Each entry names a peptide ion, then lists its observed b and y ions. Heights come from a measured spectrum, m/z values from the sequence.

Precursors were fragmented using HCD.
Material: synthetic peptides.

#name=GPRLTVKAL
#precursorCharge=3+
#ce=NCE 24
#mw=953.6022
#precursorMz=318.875
# m/z, I, label
132.102, 27, y1
155.081, 9, b2
156.095, 26, b3 2+
203.139, 22, y2
212.637, 8, b4 2+
215.655, 11, y4 2+
263.161, 24, b5 2+
266.179, 8, y5 2+
311.183, 69, b3
331.234, 100, y3
376.742, 7, b7 2+
400.771, 75, y7 2+
412.261, 35, b8 2+
424.267, 30, b4
430.302, 94, y4
449.298, 51, y8 2+
525.314, 43, b5
531.350, 30, y5
624.383, 25, b6
752.478, 6, b7
//

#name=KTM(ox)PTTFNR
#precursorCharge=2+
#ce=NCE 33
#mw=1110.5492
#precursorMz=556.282
# m/z, I, label
175.119, 11, y1
230.150, 6, b2
368.193, 6, y6 2+
377.185, 6, b3
436.230, 3, y3
441.711, 6, y7 2+
537.278, 6, y4
638.326, 6, y5
735.378, 100, y6
882.414, 18, y7
937.445, 2, b8
983.461, 23, y8
//

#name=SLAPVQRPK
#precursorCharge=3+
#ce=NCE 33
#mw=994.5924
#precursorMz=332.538
# m/z, I, label
147.113, 14, y1
201.123, 22, b2
244.166, 13, y2
314.200, 3, y5 2+
362.727, 49, y6 2+
398.245, 4, y7 2+
400.267, 7, y3
528.325, 96, y4
627.394, 100, y5
724.446, 24, y6
//

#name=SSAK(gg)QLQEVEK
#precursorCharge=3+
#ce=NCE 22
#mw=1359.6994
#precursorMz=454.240
# m/z, I, label
147.113, 19, y1
175.071, 59, b2
244.627, 10, b4 2+
246.108, 3, b3
276.155, 17, y2
308.656, 25, b5 2+
316.666, 9, y5 2+
365.198, 27, b6 2+
373.208, 18, y6 2+
375.224, 25, y3
429.227, 21, b7 2+
437.237, 9, y7 2+
488.246, 16, b4
493.749, 5, b8 2+
504.266, 87, y4
543.283, 2, b9 2+
558.306, 32, y8 2+
593.825, 90, y9 2+
607.804, 2, b10 2+
616.305, 63, b5
632.325, 100, y5
637.341, 25, y10 2+
729.389, 12, b6
745.409, 46, y6
857.448, 5, b7
873.468, 13, y7
986.490, 1, b8
//

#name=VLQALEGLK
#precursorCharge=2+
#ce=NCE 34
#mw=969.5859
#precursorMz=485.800
# m/z, I, label
147.113, 30, y1
213.160, 50, b2
260.197, 19, y2
280.176, 4, y5 2+
317.218, 73, y3
341.218, 11, b3
379.724, 2, y7 2+
412.255, 5, b4
436.266, 2, y8 2+
446.261, 45, y4
559.345, 43, y5
630.382, 100, y6
711.404, 1, b7
758.441, 88, y7
871.525, 30, y8
//

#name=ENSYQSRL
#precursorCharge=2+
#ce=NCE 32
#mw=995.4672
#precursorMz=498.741
# m/z, I, label
132.102, 2, y1
244.093, 9, b2
288.203, 9, y2
331.125, 3, b3
333.682, 2, y5 2+
375.235, 68, y3
433.194, 4, b7 2+
503.294, 100, y4
666.357, 39, y5
753.389, 60, y6
867.432, 6, y7
//

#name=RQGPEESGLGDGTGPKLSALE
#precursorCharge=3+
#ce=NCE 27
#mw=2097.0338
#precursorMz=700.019
# m/z, I, label
148.060, 100, y1
261.145, 41, y2
285.167, 8, b2
332.182, 3, y3
342.188, 4, b3
349.167, 2, b6 2+
379.226, 2, y7 2+
392.683, 2, b7 2+
419.214, 2, y4
421.194, 6, b8 2+
477.736, 13, b9 2+
506.246, 5, b10 2+
563.760, 6, b11 2+
568.284, 8, b5
572.796, 1, y12 2+
592.271, 3, b12 2+
642.794, 6, b13 2+
671.305, 3, b14 2+
697.326, 11, b6
757.445, 11, y7
783.879, 3, b16 2+
784.358, 8, b7
814.467, 13, y8
840.421, 7, b17 2+
841.380, 22, b8
883.937, 9, b18 2+
915.515, 4, y9
919.456, 50, b19 2+
954.464, 14, b9
972.536, 5, y10
975.998, 20, b20 2+
1011.485, 4, b10
1087.563, 3, y11
1126.512, 9, b11
1144.584, 7, y12
1183.534, 3, b12
1284.582, 5, b13
1341.603, 4, b14
//

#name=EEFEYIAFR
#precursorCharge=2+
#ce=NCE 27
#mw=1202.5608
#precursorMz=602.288
# m/z, I, label
175.119, 10, y1
259.092, 30, b2
322.187, 17, y2
335.190, 1, y5 2+
393.224, 72, y3
406.161, 5, b3
473.245, 6, y7 2+
506.309, 60, y4
535.203, 3, b4
669.372, 100, y5
698.267, 2, b5
798.414, 49, y6
945.483, 59, y7
1074.526, 2, y8
//